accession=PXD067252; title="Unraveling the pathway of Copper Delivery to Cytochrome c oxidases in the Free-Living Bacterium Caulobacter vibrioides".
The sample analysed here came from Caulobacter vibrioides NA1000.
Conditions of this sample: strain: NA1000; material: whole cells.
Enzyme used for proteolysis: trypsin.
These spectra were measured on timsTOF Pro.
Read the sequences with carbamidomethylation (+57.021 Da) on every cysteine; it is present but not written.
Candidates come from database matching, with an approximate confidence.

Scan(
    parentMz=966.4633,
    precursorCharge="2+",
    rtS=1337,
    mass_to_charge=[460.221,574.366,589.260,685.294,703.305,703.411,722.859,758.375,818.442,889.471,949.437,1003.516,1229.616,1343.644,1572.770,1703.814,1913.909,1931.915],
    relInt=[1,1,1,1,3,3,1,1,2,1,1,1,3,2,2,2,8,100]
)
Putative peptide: EVMGATNPENADEGTIRK - very high, 99%
PTMs: none | Cleavages seen: 11 of 17 | Observed mass: 1930.912 Da | Order not shown by the fragments: E1-V2, P8-E9, G14-K18
Explained peaks: 574.37 y5; 589.26 b6; 685.29 b7-H2O; 703.31 b7; 703.41 y6; 722.86 y13(2+); 758.38 y14(2+); 818.44 y7; 889.47 y8; 1003.52 y9; 1229.62 y11; 1343.64 y12; 1572.77 y15; 1703.81 y16; 1931.92 prec